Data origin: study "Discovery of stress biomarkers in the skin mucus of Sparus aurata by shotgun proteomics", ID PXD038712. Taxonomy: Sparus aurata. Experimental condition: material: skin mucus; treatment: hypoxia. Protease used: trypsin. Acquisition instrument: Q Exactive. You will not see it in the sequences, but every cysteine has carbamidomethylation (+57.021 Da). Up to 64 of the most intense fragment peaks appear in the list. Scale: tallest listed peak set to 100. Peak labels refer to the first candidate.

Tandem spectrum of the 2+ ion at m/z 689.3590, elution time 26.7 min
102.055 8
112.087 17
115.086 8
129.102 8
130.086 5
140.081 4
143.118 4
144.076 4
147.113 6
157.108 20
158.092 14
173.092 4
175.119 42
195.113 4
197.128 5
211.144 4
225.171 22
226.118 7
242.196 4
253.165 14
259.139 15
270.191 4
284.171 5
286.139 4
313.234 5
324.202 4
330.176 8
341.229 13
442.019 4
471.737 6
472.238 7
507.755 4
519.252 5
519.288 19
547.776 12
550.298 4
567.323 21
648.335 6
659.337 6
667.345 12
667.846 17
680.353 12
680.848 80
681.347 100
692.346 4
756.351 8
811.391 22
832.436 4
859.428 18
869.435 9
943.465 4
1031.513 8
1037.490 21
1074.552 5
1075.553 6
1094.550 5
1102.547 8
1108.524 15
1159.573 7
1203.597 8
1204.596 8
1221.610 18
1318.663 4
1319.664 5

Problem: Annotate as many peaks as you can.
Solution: y1 = 175.119 | y5 = 519.288 | y6 = 648.335 | y7 = 811.391 | y9 = 1037.490 | y9^2 = 519.252 | y10 = 1108.524 | y11 = 1221.610 | b2 = 270.191 | b3 = 341.229 | b5 = 567.323 | b7 = 859.428 | b9 = 1031.513 | b10 = 1102.547 | b11 = 1203.597 | y1-H2O = 157.108 | y1-NH3 = 158.092 | y2-NH3 = 259.139 | y3-NH3 = 330.176 | b2-NH3 = 253.165 | b3-NH3 = 324.202 | b5-NH3 = 550.298 | b8-H2O^2 = 471.737 | a2 = 242.196 | a3 = 313.234 | a10 = 1074.552 | precursor-H2O^2 = 680.353 | precursor-NH3^2 = 680.848 | int. TA = 173.092 | imm. E = 102.055 | imm. R-NH3 = 112.087 | precursor-NH3^2 M+1 = 681.347 | a10 M+1 = 1075.553 | b11 M+1 = 1204.596

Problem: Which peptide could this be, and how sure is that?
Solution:
1. RLAPEYETAATR (prob. 0.99)

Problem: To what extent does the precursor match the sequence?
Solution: We calculate m/z 689.3597, so the error is -1.0 ppm.

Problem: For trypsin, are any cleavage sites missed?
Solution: The enzyme failed to cut after R1, giving a count of 1.

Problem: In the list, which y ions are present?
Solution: y1, y5, y6, y7, y9, y10 and y11.

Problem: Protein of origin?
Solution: Protein disulfide-isomerase (PDIA3, A0A671XUZ4), residues 55 to 66.